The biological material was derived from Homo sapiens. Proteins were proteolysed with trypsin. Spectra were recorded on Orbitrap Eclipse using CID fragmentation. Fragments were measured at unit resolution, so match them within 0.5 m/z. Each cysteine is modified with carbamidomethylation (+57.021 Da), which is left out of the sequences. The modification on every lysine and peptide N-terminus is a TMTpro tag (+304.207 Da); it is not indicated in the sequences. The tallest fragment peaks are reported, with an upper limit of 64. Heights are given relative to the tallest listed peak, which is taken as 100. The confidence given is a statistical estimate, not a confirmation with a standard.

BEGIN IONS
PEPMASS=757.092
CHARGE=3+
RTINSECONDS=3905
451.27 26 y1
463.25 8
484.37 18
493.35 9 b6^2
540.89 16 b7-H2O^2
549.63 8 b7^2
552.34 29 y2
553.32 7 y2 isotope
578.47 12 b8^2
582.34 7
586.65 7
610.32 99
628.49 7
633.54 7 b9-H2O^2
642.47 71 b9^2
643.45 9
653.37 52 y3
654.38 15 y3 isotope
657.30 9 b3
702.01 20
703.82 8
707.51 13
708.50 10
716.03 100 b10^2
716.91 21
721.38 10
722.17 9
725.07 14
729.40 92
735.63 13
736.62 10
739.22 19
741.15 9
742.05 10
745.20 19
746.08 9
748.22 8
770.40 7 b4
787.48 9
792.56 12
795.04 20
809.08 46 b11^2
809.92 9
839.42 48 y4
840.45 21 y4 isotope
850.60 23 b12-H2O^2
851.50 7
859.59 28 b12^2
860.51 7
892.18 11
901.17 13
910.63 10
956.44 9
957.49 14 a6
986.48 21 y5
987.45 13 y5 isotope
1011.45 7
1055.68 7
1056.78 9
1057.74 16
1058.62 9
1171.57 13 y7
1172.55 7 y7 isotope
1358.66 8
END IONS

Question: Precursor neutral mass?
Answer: By the relation M = (m/z − 1.00728) × 3, M is 2268.254 Da.

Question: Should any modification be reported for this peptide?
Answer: None.

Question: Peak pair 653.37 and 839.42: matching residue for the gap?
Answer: The gap equals 186.05 and corresponds to tryptophan (W), which has a residue mass of 186.08.

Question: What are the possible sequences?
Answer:
1) SQHINTLGQFWTTK, 0.99

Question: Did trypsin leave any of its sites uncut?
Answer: Missed cleavages: none.

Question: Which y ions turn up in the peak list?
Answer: y1, y2, y3, y4, y5 and y7.